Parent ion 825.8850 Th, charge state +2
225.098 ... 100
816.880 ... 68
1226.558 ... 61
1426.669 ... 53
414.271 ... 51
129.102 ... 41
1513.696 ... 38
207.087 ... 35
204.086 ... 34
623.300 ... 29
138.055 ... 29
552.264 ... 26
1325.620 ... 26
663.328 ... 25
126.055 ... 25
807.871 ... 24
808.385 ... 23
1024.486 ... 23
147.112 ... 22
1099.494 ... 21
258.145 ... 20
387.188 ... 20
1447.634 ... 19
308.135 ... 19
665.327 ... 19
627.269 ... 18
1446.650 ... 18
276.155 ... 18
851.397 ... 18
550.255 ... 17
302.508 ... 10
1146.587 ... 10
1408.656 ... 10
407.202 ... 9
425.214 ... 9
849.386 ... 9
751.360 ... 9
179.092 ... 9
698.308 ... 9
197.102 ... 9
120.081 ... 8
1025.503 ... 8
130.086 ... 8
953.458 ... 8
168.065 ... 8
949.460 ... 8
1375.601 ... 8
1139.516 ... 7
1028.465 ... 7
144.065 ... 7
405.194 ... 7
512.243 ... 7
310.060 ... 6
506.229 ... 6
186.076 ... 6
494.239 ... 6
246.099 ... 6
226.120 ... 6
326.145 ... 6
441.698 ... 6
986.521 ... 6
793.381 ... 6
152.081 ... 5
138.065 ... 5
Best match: HSTVSDATTQAFEEK, probability 99%
Calculated mass: 1649.7533 Da
Cleavages seen: 13 of 14
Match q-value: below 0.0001
Protein's organism: Nasonia vitripennis
Residues the ladder does not order: none
Annotation: 120.08 = imm F, 129.10 = y1-H2O, 130.09 = y1-NH3, 147.11 = y1, 197.10 = a2, 207.09 = b2-H2O, 225.10 = b2, 258.15 = y2-H2O, 276.16 = y2, 308.14 = b3-H2O, 326.15 = b3, 387.19 = y3-H2O, 405.19 = y3, 407.20 = b4-H2O, 425.21 = b4, 441.70 = b9-H2O++, 494.24 = b5-H2O, 506.23 = b10-NH3++, 512.24 = b5, 550.26 = b11++, 552.26 = y4, 623.30 = y5, 627.27 = b6, 698.31 = b7, 751.36 = y6, 816.88 = precursor-H2O++, 953.46 = y8, 1024.49 = y9, 1028.47 = b10, 1099.49 = b11, 1139.52 = y10, 1226.56 = y11, 1325.62 = y12, 1375.60 = b13, 1408.66 = y13-H2O, 1426.67 = y13, 1513.70 = y14

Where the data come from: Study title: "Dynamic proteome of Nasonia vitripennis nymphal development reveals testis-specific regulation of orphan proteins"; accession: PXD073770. Taxon: Nasonia vitripennis. Cleavage enzyme: trypsin. The experiment used Q Exactive HF as its mass spectrometer.